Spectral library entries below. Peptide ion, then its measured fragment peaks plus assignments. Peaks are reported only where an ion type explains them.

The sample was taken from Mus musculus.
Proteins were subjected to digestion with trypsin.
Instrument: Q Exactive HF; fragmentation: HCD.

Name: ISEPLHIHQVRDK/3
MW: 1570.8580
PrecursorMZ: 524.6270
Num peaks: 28
102.055 18 Imm-E
110.072 48 Imm-H
129.102 42 y1-H2O
130.086 35 y1-NH3
147.113 39 y1
173.128 22 a2
183.113 22 b2-H2O
189.087 8 int SE-CO
199.071 6 int SE-H2O
200.139 14 int QV-CO
201.123 19 b2
217.082 14 int SE
228.134 8 int QV
251.151 8 int LH
262.139 16 y2
348.204 10 int PLH
418.240 7 y3
516.789 33 y8^2+
573.334 8 y9^2+
621.858 97 y10^2+
645.371 13 y5
677.371 40 b6
686.380 15 y11^2+
720.890 9 y12-H2O^2+
729.900 100 y12^2+
782.427 48 y6
895.514 25 y7
1032.571 17 y8
Confidence: very strong

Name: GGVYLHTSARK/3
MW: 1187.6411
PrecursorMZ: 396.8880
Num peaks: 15
110.072 100 Imm-H
112.087 10 Imm-R-NH3
115.051 7 b2
129.103 68 y1-H2O
130.087 26 y1-NH3
136.076 35 Imm-Y
147.113 28 y1
341.194 24 y6-H2O^2+
350.198 42 y6^2+
406.743 9 y7^2+
414.216 4 int YLH
479.268 15 y8-H2O^2+
488.274 37 y8^2+
562.332 21 y5
699.396 15 y6
Confidence: very strong

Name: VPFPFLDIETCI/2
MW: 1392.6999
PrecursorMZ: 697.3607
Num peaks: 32
102.055 38 Imm-E
120.081 25 Imm-F
132.102 82 y1
169.134 11 a2
177.069 25 int TC-CO
187.054 21 int TC-H2O
197.129 27 b2
201.123 6 int LD-CO
205.064 47 int TC
217.134 21 int PF-CO
229.119 6 int LD
235.111 74 y2
243.133 9 int IE
245.128 30 int PF
336.159 12 y3
344.197 11 b3
358.211 16 int PFL
473.240 50 int PFLD
489.251 12 int PFPF
586.326 16 int PFLDI
588.318 12 b5
602.337 18 int PFPFL
673.412 7 a6
701.403 14 b6
715.368 19 int PFLDIE
717.365 22 int PFPFLD
816.429 100 b7
901.513 9 a8
911.502 4 b8-H2O
929.515 50 b8
1058.556 41 b9
1141.595 19 b10-H2O
Confidence: very strong

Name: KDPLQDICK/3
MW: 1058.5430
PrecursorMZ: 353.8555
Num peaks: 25
101.071 58 Imm-Q
101.108 13 a1
129.102 97 y1-H2O
130.086 58 y1-NH3
147.113 79 y1
213.086 20 int DP
217.100 5 int IC
226.118 38 b2-H2O
227.103 9 b2-NH3
232.111 6 y2-H2O
233.095 11 y2-NH3
244.094 11 int QD
244.130 51 b2
250.122 99 y2
294.646 6 y5-H2O^2+
323.173 11 b3-H2O
324.155 10 b3-NH3
326.173 5 int DPL
341.182 85 b3
363.206 26 y3
454.269 53 b4
478.233 100 y4
589.266 58 y5-NH3
606.290 6 y5
697.347 5 b6
Confidence: very strong

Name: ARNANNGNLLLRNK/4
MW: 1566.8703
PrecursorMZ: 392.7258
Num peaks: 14
129.102 100 y1-H2O
130.087 56 y1-NH3
147.113 47 y1
211.119 17 b2-NH3
228.144 20 b2
265.674 28 y4^2+
322.216 24 y5^2+
342.189 47 b3
378.760 20 y6^2+
413.227 39 b4
417.256 19 y3
527.269 21 b5
530.341 52 y4
643.427 35 y5
Confidence: very strong